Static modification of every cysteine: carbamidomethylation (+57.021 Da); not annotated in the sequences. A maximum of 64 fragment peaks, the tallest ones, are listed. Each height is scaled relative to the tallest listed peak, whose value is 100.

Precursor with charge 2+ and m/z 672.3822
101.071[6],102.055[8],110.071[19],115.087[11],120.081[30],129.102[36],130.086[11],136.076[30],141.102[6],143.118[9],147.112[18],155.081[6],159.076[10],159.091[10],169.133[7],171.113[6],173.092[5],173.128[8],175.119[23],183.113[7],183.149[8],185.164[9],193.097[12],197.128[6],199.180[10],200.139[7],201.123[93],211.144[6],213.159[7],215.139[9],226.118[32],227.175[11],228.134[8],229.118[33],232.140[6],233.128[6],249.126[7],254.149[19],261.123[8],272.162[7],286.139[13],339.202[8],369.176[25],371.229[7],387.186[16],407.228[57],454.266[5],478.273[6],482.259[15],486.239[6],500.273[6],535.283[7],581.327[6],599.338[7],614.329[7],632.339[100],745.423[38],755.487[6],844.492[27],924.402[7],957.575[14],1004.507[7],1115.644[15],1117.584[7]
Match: DIGTLVLPGAPYK
Posterior probability: 99%
Calculated monoisotopic mass: 1342.7497 Da | Share of listed intensity explained: 74% | Bond coverage: 9 of 12
Ion assignments: y1-H2O+ at 129.102, y1-NH3+ at 130.086, imm. Y at 136.076, int(IG-CO) at 143.118, y1+ at 147.112, int(PG) at 155.081, int(GT) at 159.076, int(IG) at 171.113, int(LP-CO) at 183.149, int(LV-CO) at 185.164, int(TL-H2O) at 197.128, a2+ at 201.123, int(LP) at 211.144, int(LV) at 213.159, int(TL) at 215.139, int(PGA) at 226.118, b2+ at 229.118, int(PY-CO) at 233.128, int(IGT-H2O) at 254.149, int(PY) at 261.123, int(IGT) at 272.162, b3+ at 286.139, int(LPGA) at 339.202, b4-H2O+ at 369.176, int(GTLV) at 371.229, b4+ at 387.186, y3+ at 407.228, b5-H2O+ at 482.259, b5+ at 500.273, y5+ at 535.283, b6-H2O+ at 581.327, b6+ at 599.338, y6+ at 632.339, y7+ at 745.423, y8+ at 844.492, y9+ at 957.575, y11+ at 1115.644

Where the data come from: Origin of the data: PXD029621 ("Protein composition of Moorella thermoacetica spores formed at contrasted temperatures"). The sample originates from Moorella thermoacetica ATCC 39073. Experimental condition: strain: ATCC 39073; material: spores; treatment: sporulation at 55 °C; medium: meat liver agar; extract: total spore protein extract. Proteins were subjected to digestion with trypsin. The instrument was Exactive Plus, and the fragmentation method was HCD.